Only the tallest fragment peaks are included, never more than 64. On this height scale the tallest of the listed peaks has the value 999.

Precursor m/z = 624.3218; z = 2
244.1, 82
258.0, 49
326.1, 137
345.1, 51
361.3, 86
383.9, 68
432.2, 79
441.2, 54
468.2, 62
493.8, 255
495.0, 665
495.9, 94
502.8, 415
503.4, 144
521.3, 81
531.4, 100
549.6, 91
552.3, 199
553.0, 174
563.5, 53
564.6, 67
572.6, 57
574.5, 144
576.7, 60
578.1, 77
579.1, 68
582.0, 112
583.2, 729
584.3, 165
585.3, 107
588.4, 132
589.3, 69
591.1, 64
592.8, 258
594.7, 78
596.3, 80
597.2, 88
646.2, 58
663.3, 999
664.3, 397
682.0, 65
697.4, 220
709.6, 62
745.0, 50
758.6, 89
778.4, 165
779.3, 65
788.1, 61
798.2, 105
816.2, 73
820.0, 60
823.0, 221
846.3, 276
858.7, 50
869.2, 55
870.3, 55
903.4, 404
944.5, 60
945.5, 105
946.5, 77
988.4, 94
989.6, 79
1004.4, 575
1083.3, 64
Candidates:
* GE(cam)TGPM(ox)VAATLK [35%]
* (cam)-GETGPM(ox)VAATLK [35%]
Too few site-determining ions to place the modification firmly.
Observed mass: 1246.629 Da
Annotated peaks under the best match: {"244.1": "b(2)", "345.1": "b(3)", "361.3": "y(3)", "432.2": "y(4)", "502.8": "y(10)²⁺", "503.4": "y(5)", "646.2": "b(6)", "798.2": "b(8)-H2O", "816.2": "b(8)", "846.3": "y(8)", "869.2": "b(9)-H2O", "903.4": "y(9)", "988.4": "b(10)", "1004.4": "y(10)", "1083.3": "b(11)-H2O"}

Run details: Taxonomy: Mus musculus. Sample conditions: material: heart ventricle lysate. The sample was digested using trypsin. Fragmentation by CID; spectra measured on LTQ Orbitrap Discovery. Fragments were measured at unit resolution, so match them within 0.5 m/z.